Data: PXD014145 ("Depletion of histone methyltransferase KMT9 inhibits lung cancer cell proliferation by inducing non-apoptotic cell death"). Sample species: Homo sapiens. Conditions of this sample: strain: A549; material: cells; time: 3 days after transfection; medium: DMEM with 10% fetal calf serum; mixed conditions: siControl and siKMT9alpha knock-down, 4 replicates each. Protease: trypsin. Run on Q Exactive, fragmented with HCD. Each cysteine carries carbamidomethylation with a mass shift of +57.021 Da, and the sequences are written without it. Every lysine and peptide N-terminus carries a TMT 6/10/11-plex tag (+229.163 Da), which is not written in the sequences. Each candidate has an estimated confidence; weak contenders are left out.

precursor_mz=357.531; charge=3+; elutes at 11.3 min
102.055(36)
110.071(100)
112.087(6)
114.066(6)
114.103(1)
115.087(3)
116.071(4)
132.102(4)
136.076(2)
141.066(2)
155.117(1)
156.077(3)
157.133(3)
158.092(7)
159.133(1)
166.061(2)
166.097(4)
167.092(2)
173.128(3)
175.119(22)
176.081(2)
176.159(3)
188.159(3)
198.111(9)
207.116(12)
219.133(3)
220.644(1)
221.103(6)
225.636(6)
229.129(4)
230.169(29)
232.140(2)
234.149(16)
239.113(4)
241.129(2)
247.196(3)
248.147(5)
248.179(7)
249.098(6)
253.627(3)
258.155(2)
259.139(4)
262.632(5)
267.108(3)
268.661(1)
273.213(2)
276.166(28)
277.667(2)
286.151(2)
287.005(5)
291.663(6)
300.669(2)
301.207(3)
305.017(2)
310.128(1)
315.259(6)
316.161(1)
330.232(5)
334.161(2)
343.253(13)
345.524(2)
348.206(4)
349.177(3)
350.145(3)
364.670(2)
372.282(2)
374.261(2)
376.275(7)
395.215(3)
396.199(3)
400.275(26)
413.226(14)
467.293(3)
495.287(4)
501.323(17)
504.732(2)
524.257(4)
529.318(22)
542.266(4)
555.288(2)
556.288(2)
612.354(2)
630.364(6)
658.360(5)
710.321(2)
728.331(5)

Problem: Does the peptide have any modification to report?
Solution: None to report.

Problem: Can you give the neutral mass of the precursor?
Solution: 1069.571 Da, calculated as (m/z − 1.00728) × 3.

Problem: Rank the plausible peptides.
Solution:
1. LGEEHTR, very strong, 99%

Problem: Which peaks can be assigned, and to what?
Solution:
102.055 Imm-E
110.071 Imm-H
112.087 Imm-R-NH3
158.092 y1-NH3
175.119 y1
198.111 y3-H2O 2+
207.116 y3 2+
221.103 internal HT-H2O
230.169 cleaved tag
239.113 internal HT
249.098 internal EH-H2O
258.155 y2-H2O
259.139 y2-NH3
262.632 y4-H2O 2+
267.108 internal EH
276.166 y2
315.259 a1
343.253 b1
364.670 y6 2+
372.282 a2
395.215 y3-H2O
396.199 y3-NH3
400.275 b2
413.226 y3
501.323 a3
524.257 y4-H2O
529.318 b3
542.266 y4
630.364 a4
658.360 b4
710.321 y6-H2O
728.331 y6

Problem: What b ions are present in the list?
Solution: b1, b2, b3 and b4.

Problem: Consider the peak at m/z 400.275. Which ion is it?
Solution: You are looking at b2 at m/z 400.275, which corresponds to the first 2 residues (LG), charge 1+.